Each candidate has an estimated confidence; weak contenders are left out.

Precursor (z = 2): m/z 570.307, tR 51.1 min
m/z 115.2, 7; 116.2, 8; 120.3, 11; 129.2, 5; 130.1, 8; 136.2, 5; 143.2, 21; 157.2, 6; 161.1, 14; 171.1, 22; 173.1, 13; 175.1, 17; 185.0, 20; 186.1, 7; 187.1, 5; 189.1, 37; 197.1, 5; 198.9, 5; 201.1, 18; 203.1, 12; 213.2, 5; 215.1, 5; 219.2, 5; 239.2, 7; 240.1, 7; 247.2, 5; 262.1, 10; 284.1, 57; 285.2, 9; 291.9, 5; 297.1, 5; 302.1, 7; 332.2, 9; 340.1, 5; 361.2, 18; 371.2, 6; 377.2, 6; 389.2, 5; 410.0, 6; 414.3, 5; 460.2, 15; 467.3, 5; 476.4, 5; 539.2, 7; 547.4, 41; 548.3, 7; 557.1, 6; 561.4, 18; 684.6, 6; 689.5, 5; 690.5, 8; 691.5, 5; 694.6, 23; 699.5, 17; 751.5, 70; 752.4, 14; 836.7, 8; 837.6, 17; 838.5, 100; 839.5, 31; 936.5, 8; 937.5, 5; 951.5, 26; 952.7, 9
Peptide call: STLSGFSVVSR
Match confidence: firm, 99%
Formula: C49H82N14O17; Calculated monoisotopic mass: 1138.5982 Da; Cleavages seen: 8 of 10; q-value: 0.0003; Residues the ladder does not order: S1-T2, G5-F6
Labelled peaks: 175.1 [y1]; 262.1 [y2]; 361.2 [y3]; 460.2 [y4]; 547.4 [y5]; 751.5 [y7]; 838.5 [y8]; 951.5 [y9]; 476.4 [y9²⁺]; 189.1 [b2]; 302.1 [b3]; 389.2 [b4]; 157.2 [y1-H2O]; 171.1 [b2-H2O]; 284.1 [b3-H2O]; 371.2 [b4-H2O]; 161.1 [a2]; 561.4 [p-H2O²⁺]; 548.3 [y5 M+1]; 752.4 [y7 M+1]; 839.5 [y8 M+1]; 952.7 [y9 M+1]

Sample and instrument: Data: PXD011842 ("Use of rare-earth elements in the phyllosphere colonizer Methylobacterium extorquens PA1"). The sample was prepared from Methylorubrum extorquens PA1. Recorded for this sample: strain: PA1; material: bacterial cells. The peptides result from digestion with trypsin. These are HCD spectra acquired on Orbitrap Fusion. Expect fragment mass errors of up to 0.5 m/z.